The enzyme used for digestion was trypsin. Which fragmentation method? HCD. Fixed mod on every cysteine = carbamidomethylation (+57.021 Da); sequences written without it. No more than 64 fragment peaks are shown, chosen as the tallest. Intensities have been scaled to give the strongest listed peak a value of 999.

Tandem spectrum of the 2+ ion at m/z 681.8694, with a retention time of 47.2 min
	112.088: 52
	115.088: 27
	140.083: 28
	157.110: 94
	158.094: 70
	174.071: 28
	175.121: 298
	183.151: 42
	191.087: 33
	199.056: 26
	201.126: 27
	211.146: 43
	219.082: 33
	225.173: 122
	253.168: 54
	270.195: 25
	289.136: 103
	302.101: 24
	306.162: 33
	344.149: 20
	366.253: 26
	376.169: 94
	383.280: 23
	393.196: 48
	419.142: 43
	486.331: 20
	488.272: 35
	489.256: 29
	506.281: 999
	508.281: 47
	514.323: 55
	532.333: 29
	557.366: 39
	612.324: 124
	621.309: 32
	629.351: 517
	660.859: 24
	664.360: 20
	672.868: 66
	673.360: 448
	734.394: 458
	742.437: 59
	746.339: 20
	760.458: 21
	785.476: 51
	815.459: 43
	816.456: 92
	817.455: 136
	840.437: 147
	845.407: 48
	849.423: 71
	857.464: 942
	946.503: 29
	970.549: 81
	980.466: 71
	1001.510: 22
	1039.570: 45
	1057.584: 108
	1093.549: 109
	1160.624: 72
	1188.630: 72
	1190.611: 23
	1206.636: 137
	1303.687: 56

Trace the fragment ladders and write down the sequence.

Neutral mass 1361.724 Da (precursor m/z 681.8694, 2+).

y fragments, read from the C-terminus, starting with one water and one proton (19.018):
y1 175.121: +156.103 = R
y2 306.162: +131.041 = M
y3 393.196: +87.034 = S
y4 506.281: +113.085 = L/I
y5 621.309: +115.028 = D
y6 734.394: +113.085 = L/I
y7 849.423: +115.029 = D
y8 980.466: +131.043 = M
y9 1093.549: +113.083 = L/I
y10 1206.636: +113.087 = L/I
Last y ion to whole peptide (MH+): 156.10 = R

We read the b series from the N-terminus, starting from a proton (1.007):
b2 270.195: +269.188 = a gap, perhaps L/I + R
b3 383.280: +113.085 = L/I
b4 514.323: +131.043 = M
b5 629.351: +115.028 = D
b6 742.437: +113.086 = L/I
b7 857.464: +115.027 = D
b8 970.549: +113.085 = L/I
b9 1057.584: +87.035 = S
b10 1188.630: +131.046 = M
MH+ minus water minus the last b ion: 156.09 = R

The matching peptide is RLLMDLDISMR; 1361.716 Da is its calculated mass. The mass differences alone cannot distinguish L from I.

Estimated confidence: secure
Marked peaks: 112.088 Imm-R-NH3, 157.110 y1-H2O, 158.094 y1-NH3, 175.121 y1, 191.087 int SM-CO, 201.126 int IS, 219.082 int SM, 253.168 b2-NH3, 270.195 b2, 289.136 y2-NH3, 306.162 y2, 344.149 int DLD, 366.253 b3-NH3, 376.169 y3-NH3, 383.280 b3, 393.196 y3, 488.272 y4-H2O, 489.256 y4-NH3, 506.281 y4, 514.323 b4, 612.324 b5-NH3, 621.309 y5, 629.351 b5, 672.868 parent-H2O^2+, 673.360 parent-NH3^2+, 734.394 y6, 742.437 b6, 840.437 b7-NH3, 849.423 y7, 857.464 b7, 970.549 b8, 980.466 y8, 1039.570 b9-H2O, 1057.584 b9, 1093.549 y9, 1160.624 a10, 1188.630 b10, 1206.636 y10